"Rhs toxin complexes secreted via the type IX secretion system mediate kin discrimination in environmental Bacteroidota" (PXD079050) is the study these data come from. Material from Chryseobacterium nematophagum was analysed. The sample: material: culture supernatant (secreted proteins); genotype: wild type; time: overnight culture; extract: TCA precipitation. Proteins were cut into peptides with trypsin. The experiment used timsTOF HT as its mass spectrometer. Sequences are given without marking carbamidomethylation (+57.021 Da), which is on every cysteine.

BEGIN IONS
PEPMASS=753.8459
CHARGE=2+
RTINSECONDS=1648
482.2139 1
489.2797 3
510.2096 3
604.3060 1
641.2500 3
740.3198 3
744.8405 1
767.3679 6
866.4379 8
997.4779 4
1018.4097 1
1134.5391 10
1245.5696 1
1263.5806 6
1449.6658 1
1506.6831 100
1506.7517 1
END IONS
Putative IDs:
#1 GWEHMVYDKADR: 99%
Modifications: none; Formula: C66H95N19O20S; Monoisotopic mass: 1505.6721 Da; Precursor mass error: +3.4 ppm; Matched intensity: 99%; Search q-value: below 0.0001; Neutral mass: 1505.677 Da
Fragment matches: 1506.6831 (precursor) | 1134.5391 (y9) | 866.4379 (y7) | 767.3679 (y6) | 1263.5806 (y10) | 997.4779 (y8) | 641.2500 (b5) | 489.2797 (y4) | 740.3198 (b6) | 510.2096 (b4) | 1245.5696 (y10-H2O) | 1018.4097 (b8) | 1449.6658 (y11) | 604.3060 (y5) | 482.2139 (a4) | 744.8405 (precursor-H2O²⁺)